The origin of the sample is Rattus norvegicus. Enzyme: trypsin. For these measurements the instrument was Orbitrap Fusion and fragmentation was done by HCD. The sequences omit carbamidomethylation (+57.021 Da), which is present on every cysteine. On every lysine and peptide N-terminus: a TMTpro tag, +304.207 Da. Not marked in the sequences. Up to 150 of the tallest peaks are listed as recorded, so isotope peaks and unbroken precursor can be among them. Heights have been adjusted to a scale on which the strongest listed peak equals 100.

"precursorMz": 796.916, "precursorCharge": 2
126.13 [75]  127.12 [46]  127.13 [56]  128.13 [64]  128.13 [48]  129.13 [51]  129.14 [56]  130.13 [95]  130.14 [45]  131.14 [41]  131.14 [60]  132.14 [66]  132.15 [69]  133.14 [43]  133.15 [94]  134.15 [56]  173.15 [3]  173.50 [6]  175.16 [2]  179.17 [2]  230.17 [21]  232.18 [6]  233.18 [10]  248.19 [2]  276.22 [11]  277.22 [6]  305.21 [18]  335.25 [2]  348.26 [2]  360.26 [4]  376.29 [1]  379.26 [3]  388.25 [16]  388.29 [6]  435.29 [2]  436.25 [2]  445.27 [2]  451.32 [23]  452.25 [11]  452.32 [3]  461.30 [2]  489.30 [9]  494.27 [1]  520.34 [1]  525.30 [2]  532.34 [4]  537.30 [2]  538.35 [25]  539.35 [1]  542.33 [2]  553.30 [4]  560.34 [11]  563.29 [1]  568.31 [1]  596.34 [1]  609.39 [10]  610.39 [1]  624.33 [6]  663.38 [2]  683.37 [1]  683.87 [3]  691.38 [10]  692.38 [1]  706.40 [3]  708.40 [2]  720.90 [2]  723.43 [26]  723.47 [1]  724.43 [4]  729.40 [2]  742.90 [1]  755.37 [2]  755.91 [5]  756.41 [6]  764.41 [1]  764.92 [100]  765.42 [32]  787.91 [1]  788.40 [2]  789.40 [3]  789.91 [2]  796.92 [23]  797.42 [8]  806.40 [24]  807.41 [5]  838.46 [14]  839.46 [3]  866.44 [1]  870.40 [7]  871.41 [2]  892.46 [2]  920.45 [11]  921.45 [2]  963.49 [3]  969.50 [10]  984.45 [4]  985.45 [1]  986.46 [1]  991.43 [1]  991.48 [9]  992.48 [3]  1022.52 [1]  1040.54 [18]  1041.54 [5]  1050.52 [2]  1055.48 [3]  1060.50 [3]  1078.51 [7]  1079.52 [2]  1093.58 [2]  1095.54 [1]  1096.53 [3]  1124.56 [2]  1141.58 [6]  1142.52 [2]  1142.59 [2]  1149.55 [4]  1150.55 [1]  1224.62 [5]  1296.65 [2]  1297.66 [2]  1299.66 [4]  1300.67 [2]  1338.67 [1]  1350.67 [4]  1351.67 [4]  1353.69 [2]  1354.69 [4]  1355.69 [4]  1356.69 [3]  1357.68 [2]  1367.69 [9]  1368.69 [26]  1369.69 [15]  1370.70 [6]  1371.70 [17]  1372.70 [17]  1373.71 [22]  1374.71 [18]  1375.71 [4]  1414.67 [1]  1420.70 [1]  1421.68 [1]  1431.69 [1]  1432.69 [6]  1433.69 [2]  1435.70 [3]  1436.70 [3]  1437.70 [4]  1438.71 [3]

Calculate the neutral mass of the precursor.
1591.817 Da [(m/z − 1.00728) × 2].

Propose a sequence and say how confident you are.
  M[Oxidation]TAMDNASK - 99%

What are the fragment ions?
126.13 is reporter; 127.12 is reporter; 127.13 is reporter; 128.13 is reporter; 128.13 is reporter; 129.13 is reporter; 129.14 is reporter; 130.13 is reporter; 130.14 is reporter; 131.14 is reporter; 131.14 is reporter; 132.14 is reporter; 132.15 is reporter; 133.14 is reporter; 133.15 is reporter; 134.15 is reporter; 305.21 is whole tag; 451.32 is y1; 452.25 is b1; 452.32 is y1 iso1; 489.30 is b2-CH4SO; 520.34 is y2-H2O; 525.30 is a2; 538.35 is y2; 539.35 is y2 iso1; 553.30 is b2; 560.34 is b3-CH4SO; 596.34 is a3; 609.39 is y3; 610.39 is y3 iso1; 624.33 is b3; 691.38 is b4-CH4SO; 692.38 is b4-CH4SO iso1; 706.40 is y4-NH3; 723.43 is y4; 724.43 is y4 iso1; 755.37 is b4; 764.92 is precursor-CH4SO^2+; 765.42 is precursor-CH4SO^2+ iso1; 787.91 is precursor-H2O^2+; 788.40 is precursor-NH3^2+; 796.92 is precursor^2+; 797.42 is precursor^2+ iso1; 806.40 is b5-CH4SO; 807.41 is b5-CH4SO iso1; 838.46 is y5; 839.46 is y5 iso1; 870.40 is b5; 871.41 is b5 iso1; 920.45 is b6-CH4SO; 921.45 is b6-CH4SO iso1; 969.50 is y6; 984.45 is b6; 985.45 is b6 iso1; 991.48 is b7-CH4SO; 992.48 is b7-CH4SO iso1; 1022.52 is y7-H2O; 1040.54 is y7; 1041.54 is y7 iso1; 1055.48 is b7; 1078.51 is b8-CH4SO; 1079.52 is b8-CH4SO iso1; 1124.56 is y8-NH3; 1141.58 is y8; 1142.52 is b8; 1142.59 is y8 iso1

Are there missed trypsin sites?
No missed sites.

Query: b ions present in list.
b1, b2, b3, b4, b5, b6, b7 and b8.

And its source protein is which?
ATP synthase F(1) complex subunit gamma, mitochondrial (Atp5f1c, P35435), residues 229 to 237 (shared; other genes: 1).

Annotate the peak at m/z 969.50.
m/z 969.50 is identified as y6, representing the last 6 residues (MDNASK), charge 1+.